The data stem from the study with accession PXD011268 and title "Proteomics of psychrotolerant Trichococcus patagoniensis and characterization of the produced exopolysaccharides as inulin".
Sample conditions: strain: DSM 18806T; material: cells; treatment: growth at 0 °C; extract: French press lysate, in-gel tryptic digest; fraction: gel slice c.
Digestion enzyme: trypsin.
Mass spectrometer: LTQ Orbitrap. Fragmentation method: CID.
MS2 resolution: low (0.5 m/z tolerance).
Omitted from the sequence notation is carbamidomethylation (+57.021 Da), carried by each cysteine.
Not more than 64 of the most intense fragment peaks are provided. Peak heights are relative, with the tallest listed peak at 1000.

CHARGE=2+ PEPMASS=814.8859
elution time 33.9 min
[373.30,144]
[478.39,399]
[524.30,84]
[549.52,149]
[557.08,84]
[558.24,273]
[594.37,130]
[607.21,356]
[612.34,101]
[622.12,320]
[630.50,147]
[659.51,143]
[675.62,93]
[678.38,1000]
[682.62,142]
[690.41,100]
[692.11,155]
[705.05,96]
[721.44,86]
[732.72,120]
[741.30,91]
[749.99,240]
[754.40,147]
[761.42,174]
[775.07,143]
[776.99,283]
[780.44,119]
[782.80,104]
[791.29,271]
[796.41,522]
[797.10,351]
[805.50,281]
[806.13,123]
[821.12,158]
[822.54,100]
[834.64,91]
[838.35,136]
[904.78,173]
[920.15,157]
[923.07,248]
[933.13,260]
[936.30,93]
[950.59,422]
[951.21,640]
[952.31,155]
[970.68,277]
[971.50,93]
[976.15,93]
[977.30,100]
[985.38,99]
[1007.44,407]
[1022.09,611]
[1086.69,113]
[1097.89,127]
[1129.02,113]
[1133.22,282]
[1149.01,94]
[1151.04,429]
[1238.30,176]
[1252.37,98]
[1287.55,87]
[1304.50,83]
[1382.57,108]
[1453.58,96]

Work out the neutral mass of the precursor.
(m/z − 1.00728) × 2 = 1627.757 Da.

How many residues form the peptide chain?
Length: 14 residues.

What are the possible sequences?
VFDM[Oxidation]LSEIAESDTR
Conf.: 99%

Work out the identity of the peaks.
478.39 → y(4)
607.21 → y(5)
622.12 → b(5)
678.38 → y(6)
791.29 → y(7)
838.35 → b(7)
920.15 → y(8)
933.13 → b(8)-H2O
951.21 → b(8)
952.31 → b(8) iso1
1007.44 → y(9)
1022.09 → b(9)
1133.22 → b(10)-H2O
1238.30 → b(11)
1382.57 → y(12)

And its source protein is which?
Citrate synthase (C8U37_101224, A0A2T5IRC6), residues 226 to 239.

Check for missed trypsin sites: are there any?
None were missed.